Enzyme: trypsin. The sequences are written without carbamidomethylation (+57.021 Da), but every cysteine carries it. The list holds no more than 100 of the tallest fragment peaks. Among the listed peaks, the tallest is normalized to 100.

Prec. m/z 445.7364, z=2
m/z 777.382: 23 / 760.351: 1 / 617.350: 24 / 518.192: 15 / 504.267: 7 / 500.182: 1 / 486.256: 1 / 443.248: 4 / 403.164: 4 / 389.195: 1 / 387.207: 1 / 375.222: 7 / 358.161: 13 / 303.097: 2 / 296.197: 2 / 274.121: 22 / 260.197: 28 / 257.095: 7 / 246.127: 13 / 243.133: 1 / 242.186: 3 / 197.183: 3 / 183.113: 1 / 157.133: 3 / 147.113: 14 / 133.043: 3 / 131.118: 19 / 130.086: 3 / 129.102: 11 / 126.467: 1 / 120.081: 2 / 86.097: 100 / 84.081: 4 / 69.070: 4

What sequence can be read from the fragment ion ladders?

From precursor m/z 445.7364 and charge 2+, the neutral mass comes to 889.458 Da.

The y-ion series, read from the C-terminus, with a start of 19.018 (water plus a proton):
y1 147.113: +128.095 = K
y2 260.197: +113.084 = L/I
y3 375.222: +115.025 = D
y4 504.267: +129.045 = E
y5 617.350: +113.083 = L/I
y6 777.382: +160.032 = C(+57.02)
Step from the final y ion to the whole peptide (MH+): 113.08 = L/I

b-ion ladder, read starting at the N-terminus, from a single proton (1.007):
b2 274.121: +273.114 = a gap (could be C(+57.02) + L/I, or S + W, in either order)
b3 387.207: +113.086 = L/I

For the matched peptide, ICLEDIK, the calculated mass is 889.458 Da. The steps do not tell L from I, so the letters chosen there are not shown by the ladders.

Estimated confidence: near certain
Marked peaks: 147.113 -> y1, 260.197 -> y2, 375.222 -> y3, 504.267 -> y4, 617.350 -> y5, 777.382 -> y6, 389.195 -> y6 2+, 274.121 -> b2, 387.207 -> b3, 129.102 -> y1-H2O, 130.086 -> y1-NH3, 242.186 -> y2-H2O, 486.256 -> y4-H2O, 760.351 -> y6-NH3, 246.127 -> a2, 243.133 -> int(LE), 358.161 -> int(LED), 403.164 -> int(CLE), 518.192 -> int(CLED), 84.081 -> immonium K-NH3, 86.097 -> immonium L/I, 133.043 -> immonium C(cam)